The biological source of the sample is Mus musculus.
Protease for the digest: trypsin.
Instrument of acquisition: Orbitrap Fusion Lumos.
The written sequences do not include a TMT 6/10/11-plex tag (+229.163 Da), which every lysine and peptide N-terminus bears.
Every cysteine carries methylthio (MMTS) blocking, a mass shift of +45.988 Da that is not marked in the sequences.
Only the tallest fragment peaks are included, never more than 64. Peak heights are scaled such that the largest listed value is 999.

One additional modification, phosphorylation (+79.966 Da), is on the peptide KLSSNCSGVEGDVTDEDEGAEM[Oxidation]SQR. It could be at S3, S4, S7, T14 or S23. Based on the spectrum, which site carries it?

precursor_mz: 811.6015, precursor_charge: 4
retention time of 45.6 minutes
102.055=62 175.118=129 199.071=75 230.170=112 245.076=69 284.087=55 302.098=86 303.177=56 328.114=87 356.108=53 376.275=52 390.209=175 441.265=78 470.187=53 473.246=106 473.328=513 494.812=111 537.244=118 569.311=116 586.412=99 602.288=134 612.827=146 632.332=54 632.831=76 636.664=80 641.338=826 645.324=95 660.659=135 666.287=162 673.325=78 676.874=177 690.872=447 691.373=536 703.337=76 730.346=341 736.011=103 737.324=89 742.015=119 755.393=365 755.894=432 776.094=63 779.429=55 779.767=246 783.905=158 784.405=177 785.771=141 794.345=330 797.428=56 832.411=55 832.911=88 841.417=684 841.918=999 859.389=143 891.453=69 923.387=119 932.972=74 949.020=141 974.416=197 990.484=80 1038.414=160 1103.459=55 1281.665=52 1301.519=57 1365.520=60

The signal assigned to b8++ at 641.338, b9++ at 690.872 and b12++ at 841.417 is compatible with T14 and not with S7. y3+ at 390.209, y5+ at 666.287 and y7+ at 794.345 can be matched with the modification on T14, but not with it on S23. Ion evidence (b8++ at 641.338, b9++ at 690.872 and b12++ at 841.417) fits T14, not S4. It is on T14, making the peptide KLSSNCSGVEGDVT[Phospho]DEDEGAEM[Oxidation]SQR.

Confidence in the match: 0.99
Peak assignments:
175.12	y1+
303.18	y2+
390.21	y3+
537.24	y4+
666.29	y5+
737.32	y6+
794.35	y7+
923.39	y8+
1038.41	y9+
494.81	b5++
569.31	b6++
612.83	b7++
1281.67	b8+
641.34	b8++
690.87	b9++
755.39	b10++
783.91	b11++
841.42	b12++
473.25	y4-CH4SO+
602.29	y5-CH4SO+
673.33	y6-CH4SO+
730.35	y7-CH4SO+
859.39	y8-CH4SO+
974.42	y9-CH4SO+
1103.46	y10-CH4SO+
1365.52	y12-H3PO4+
632.33	b8-H2O++
832.41	b12-H2O++
832.91	b12-NH3++
245.08	internal DE
284.09	internal EGD-H2O
302.10	internal EGD
102.06	Imm-E
230.17	intact tag
632.83	b8-H2O++ isotope
691.37	b9++ isotope
755.89	b10++ isotope
784.41	b11++ isotope
841.92	b12++ isotope